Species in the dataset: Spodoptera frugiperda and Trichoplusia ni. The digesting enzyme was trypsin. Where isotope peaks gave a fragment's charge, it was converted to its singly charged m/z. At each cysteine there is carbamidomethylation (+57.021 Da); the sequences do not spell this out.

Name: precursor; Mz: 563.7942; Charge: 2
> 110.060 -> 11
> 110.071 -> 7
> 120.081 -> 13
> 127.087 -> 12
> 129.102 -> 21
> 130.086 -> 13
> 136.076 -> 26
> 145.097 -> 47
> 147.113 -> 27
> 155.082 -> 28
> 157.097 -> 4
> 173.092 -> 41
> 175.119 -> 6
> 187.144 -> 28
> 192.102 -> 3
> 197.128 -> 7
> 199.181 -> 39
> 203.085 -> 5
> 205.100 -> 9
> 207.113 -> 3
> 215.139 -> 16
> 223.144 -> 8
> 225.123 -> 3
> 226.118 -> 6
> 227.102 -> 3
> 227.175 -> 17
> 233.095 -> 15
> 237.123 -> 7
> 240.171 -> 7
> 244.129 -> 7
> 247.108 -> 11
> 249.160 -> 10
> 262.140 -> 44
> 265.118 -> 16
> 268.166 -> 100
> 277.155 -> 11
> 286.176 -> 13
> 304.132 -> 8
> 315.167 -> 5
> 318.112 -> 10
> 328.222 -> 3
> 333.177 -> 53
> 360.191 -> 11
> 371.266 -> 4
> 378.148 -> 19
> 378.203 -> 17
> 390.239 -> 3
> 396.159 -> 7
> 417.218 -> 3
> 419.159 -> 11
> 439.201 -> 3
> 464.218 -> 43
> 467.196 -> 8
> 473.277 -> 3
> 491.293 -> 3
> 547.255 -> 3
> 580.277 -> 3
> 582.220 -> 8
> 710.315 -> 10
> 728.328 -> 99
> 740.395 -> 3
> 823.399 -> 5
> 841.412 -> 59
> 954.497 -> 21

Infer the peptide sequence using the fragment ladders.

For the precursor at m/z 563.7942 in charge state 2+, the neutral mass is 1125.574 Da.

y series (read from the C-terminus; start 19.018, water plus a proton):
y1 147.113: +128.095 = K
y2 262.140: +115.027 = D
y3 333.177: +71.037 = A
y4 464.218: +131.041 = M
y6 728.328: +264.110 = possibly T + Y (order not shown)
y7 841.412: +113.084 = L/I
y8 954.497: +113.085 = L/I
Taking the last y ion from MH+ leaves 172.08 = possibly A + T (order not shown)

Starting from a proton (1.007), the b series reads from the N-terminus:
b2 173.092: +172.085 = possibly A + T (order not shown)
b3 286.176: +113.084 = L/I

Combined: [gap 172.085]LL[gap 264.110]MADK. These steps give only the mass of each gap. Each L may be isoleucine.

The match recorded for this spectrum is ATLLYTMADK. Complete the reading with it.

Gap 172.085 -> AT (172.085)
Gap 264.110 -> YT (264.111)
Total: 1125.574 Da calculated, 1125.574 Da from the precursor.

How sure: very strong
Fragment ions:
mz,ion
129.102,y1-H2O
130.086,y1-NH3
136.076,imm Y
145.097,a2
147.113,y1
155.082,b2-H2O
173.092,b2
187.144,internal-TL-CO
197.128,internal-TL-H2O
199.181,internal-LL-CO
203.085,internal-MA
205.100,internal-TM-CO
215.139,internal-TL
227.175,internal-LL
233.095,internal-TM
237.123,internal-YT-CO
244.129,y2-H2O
247.108,internal-YT-H2O
249.160,internal-LY-CO
262.140,y2
265.118,internal-YT
268.166,b3-H2O
277.155,internal-LY
286.176,b3
304.132,internal-TMA
315.167,y3-H2O
318.112,internal-MAD
328.222,internal-TLL
333.177,y3
360.191,internal-LYT-H2O
378.148,internal-YTM-H2O
378.203,internal-LYT
390.239,internal-LLY
396.159,internal-YTM
419.159,internal-TMAD
464.218,y4
467.196,internal-YTMA
547.255,y5-H2O
710.315,y6-H2O
728.328,y6
823.399,y7-H2O
841.412,y7
954.497,y8